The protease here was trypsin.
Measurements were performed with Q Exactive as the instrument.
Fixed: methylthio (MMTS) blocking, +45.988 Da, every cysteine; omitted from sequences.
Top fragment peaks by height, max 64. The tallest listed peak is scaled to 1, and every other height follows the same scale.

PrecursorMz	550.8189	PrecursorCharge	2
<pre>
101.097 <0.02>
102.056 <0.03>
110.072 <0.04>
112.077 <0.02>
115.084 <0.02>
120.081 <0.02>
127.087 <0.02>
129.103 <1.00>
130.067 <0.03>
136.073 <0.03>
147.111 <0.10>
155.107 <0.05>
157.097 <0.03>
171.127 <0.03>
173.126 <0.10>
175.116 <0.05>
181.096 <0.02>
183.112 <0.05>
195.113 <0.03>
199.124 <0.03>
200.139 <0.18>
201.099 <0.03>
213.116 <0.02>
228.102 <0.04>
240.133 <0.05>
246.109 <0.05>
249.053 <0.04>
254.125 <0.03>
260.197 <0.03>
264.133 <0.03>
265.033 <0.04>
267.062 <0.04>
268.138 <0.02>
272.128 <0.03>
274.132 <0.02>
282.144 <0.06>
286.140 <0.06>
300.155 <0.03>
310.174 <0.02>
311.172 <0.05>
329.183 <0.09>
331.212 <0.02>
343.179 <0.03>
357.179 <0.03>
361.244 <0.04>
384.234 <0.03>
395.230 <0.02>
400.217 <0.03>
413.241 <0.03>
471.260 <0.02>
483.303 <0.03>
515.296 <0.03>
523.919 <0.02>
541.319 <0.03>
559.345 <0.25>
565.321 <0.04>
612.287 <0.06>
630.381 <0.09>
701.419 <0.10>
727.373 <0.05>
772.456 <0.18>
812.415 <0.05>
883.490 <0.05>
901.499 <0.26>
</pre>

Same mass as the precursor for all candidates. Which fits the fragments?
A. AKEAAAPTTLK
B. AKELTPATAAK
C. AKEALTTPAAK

A. b and y ions matched to peaks: 13 for A, 7 for B and 9 for C.

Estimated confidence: confident, 99%
Peak assignments: 147.111 = y(1), 260.197 = y(2), 361.244 = y(3), 559.345 = y(5), 630.381 = y(6), 701.419 = y(7), 772.456 = y(8), 901.499 = y(9), 515.296 = y(10)^2, 200.139 = b(2), 329.183 = b(3), 400.217 = b(4), 471.260 = b(5), 129.103 = y(1)-H2O, 883.490 = y(9)-H2O, 183.112 = b(2)-NH3, 311.172 = b(3)-H2O, 240.133 = internal-AAP, 282.144 = internal-PTT-H2O, 300.155 = internal-PTT, 413.241 = internal-PTTL, 102.056 = Imm-E